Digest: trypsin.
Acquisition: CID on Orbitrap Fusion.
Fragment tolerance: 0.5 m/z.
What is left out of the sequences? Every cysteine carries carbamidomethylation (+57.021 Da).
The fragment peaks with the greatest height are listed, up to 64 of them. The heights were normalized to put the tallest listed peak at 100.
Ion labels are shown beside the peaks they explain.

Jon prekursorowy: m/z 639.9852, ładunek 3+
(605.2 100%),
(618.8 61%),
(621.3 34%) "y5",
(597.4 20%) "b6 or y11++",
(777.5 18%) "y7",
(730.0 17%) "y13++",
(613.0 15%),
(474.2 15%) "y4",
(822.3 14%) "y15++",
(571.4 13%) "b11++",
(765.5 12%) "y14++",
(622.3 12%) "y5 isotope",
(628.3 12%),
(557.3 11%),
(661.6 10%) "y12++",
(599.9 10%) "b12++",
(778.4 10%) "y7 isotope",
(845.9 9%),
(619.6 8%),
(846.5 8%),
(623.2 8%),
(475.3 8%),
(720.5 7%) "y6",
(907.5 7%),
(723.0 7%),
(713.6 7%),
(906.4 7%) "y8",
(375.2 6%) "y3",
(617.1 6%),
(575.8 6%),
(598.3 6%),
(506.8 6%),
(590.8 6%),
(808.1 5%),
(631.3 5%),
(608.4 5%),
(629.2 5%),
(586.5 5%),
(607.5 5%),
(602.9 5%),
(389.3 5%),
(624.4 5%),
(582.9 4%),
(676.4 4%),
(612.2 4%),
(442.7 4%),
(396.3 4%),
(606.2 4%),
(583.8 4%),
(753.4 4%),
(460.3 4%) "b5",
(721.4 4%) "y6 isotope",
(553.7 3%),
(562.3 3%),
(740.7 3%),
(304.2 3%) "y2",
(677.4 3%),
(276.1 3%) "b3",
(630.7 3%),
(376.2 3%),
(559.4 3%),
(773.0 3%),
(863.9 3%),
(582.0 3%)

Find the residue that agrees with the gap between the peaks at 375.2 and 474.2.
That is a gap of 99.0, so it matches valine (V) (residue mass 99.1).

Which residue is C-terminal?
Arginine, i.e. R.

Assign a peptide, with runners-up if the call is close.
GAM[Oxidation]LAHKASEEGVM[Oxidation]VAER
Assignment confidence: confident, 99%